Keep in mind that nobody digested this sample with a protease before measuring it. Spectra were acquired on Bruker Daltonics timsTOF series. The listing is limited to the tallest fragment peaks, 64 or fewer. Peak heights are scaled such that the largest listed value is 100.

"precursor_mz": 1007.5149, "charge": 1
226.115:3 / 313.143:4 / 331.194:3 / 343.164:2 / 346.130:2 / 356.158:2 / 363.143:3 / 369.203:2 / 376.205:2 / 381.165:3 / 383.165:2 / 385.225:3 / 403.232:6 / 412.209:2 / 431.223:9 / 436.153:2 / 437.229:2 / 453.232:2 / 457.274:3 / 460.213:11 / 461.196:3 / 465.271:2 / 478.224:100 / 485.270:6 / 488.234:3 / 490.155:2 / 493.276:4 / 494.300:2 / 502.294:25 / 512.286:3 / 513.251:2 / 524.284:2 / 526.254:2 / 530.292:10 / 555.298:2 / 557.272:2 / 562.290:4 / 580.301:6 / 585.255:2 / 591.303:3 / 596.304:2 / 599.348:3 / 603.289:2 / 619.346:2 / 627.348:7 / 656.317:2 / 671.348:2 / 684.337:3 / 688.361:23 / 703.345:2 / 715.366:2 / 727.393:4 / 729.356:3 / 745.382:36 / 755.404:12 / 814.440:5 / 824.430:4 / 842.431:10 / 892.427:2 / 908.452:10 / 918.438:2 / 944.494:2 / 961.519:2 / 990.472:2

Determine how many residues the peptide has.
Residue count: 9.

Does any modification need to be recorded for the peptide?
No.

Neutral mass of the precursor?
The value is 1006.508 Da, the product of (m/z − 1.00728) and 1.

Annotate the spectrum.
y4 478.224, y5 591.303, y6 688.361, y7 745.382, y8 908.452, b5 530.292, b6 627.348, b7 755.404, b8 842.431, y4-H2O 460.213, y4-NH3 461.196, b5-H2O 512.286, b8-H2O 824.430, a5 502.294, a6 599.348, a8 814.440, prec-NH3 990.472, internal PQ 226.115, internal PQS 313.143, internal YGPL 431.223

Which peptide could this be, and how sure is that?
{"VYGPLPQSF": "99%"}